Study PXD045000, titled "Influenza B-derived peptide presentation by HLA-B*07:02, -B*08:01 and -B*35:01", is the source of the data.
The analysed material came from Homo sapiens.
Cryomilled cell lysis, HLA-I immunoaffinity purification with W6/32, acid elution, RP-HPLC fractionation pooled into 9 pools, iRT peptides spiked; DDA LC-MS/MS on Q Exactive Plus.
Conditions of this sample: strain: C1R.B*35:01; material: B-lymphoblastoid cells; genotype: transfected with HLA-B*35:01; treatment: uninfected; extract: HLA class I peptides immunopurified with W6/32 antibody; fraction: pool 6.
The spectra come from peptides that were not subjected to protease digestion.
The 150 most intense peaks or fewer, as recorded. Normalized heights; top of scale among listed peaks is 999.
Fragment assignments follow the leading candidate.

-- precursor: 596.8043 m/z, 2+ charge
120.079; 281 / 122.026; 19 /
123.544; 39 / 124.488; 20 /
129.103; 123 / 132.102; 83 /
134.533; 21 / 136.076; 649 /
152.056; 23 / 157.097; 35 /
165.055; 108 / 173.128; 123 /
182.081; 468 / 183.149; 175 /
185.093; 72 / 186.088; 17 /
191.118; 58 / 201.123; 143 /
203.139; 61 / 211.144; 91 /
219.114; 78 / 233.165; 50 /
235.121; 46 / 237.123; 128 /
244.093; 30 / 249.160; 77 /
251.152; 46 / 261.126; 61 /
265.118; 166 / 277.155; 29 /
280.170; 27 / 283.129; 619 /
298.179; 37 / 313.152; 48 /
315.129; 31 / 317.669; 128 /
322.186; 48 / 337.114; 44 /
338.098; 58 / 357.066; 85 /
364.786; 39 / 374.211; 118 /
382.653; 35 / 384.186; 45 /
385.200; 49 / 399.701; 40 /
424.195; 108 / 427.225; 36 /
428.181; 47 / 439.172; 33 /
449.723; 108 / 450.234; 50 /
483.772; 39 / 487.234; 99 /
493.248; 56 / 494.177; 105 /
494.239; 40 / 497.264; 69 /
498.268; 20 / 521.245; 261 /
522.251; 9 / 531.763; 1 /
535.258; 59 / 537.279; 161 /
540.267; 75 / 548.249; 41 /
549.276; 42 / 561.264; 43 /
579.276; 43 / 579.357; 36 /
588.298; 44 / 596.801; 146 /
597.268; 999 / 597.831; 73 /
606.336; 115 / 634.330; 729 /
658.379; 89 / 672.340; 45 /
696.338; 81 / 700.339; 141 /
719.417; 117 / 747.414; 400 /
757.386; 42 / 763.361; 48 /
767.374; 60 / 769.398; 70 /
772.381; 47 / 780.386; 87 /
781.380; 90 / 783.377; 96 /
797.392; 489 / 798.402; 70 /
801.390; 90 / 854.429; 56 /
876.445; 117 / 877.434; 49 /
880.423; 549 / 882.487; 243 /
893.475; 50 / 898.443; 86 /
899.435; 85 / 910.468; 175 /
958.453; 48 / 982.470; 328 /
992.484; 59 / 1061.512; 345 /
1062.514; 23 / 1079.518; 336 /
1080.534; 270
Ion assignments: [(182.081, "y1 +Y"), (283.129, "y2 +T"), (696.338, "y5 +HLY"), (767.374, "y6 +A"), (384.186, "y6++"), (982.470, "y8 +SQ"), (1079.518, "y9 +P"), (540.267, "y9++"), (211.144, "b2 +LP"), (298.179, "b3 +S"), (634.330, "b6 +QAH"), (317.669, "b6++"), (747.414, "b7 +L"), (374.211, "b7++"), (910.468, "b8 +Y"), (265.118, "y2-H2O"), (428.181, "y3-H2O"), (1061.512, "y9-H2O"), (280.170, "b3-H2O"), (183.149, "a2"), (606.336, "a6"), (719.417, "a7"), (882.487, "a8"), (588.298, "prec-NH3++"), (596.801, "prec++"), (157.097, "internal PS-CO"), (185.093, "internal PS"), (249.160, "internal LY-CO"), (251.152, "internal HL"), (277.155, "internal LY"), (313.152, "internal PSQ"), (322.186, "internal AHL"), (424.195, "internal SQAH"), (521.245, "internal PSQAH"), (136.076, "Imm-Y"), (522.251, "internal PSQAH isotope"), (1062.514, "y9-H2O isotope")]
First choice: LPSQAHLYTY
P(correct): 0.99
Theoretical neutral mass: 1191.5924 Da; Mass error: +1.4 ppm; Bond coverage: 9 of 9; Protein: Homeodomain-interacting protein kinase 1 (HIPK1, Q86Z02); Residues: 1105-1114; Species: Homo sapiens; Precursor neutral mass: 1191.594 Da; Stretches of unproven order: none